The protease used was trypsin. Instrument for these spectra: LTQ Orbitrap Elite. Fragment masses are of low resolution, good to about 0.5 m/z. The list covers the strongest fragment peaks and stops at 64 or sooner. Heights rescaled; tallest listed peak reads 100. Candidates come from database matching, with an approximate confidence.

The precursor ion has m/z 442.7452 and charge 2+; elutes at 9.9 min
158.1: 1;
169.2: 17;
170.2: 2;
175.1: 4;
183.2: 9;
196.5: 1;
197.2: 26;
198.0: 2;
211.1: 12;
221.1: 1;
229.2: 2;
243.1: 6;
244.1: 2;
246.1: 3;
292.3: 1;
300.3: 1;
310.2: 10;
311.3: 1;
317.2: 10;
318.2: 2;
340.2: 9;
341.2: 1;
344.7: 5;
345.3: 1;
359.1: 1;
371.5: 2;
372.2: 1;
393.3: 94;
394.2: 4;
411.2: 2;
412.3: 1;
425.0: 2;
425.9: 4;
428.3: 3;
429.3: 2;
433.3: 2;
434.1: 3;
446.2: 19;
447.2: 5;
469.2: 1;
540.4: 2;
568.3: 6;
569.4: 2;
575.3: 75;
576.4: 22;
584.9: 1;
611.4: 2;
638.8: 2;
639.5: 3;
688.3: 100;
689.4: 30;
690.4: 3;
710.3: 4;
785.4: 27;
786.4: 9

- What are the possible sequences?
  VPIEEAAR (prob. 0.99)

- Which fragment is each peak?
  175.1: y_1, 246.1: y_2, 317.2: y_3, 446.2: y_4, 575.3: y_5, 688.3: y_6, 344.7: y_6^2, 785.4: y_7, 393.3: y_7^2, 197.2: b_2, 310.2: b_3, 568.3: b_5, 639.5: b_6, 710.3: b_7, 428.3: y_4-H2O, 169.2: a_2, 411.2: a_4, 447.2: y_4+i, 569.4: b_5+i, 576.4: y_5+i, 689.4: y_6+i, 786.4: y_7+i

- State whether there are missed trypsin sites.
  None were missed.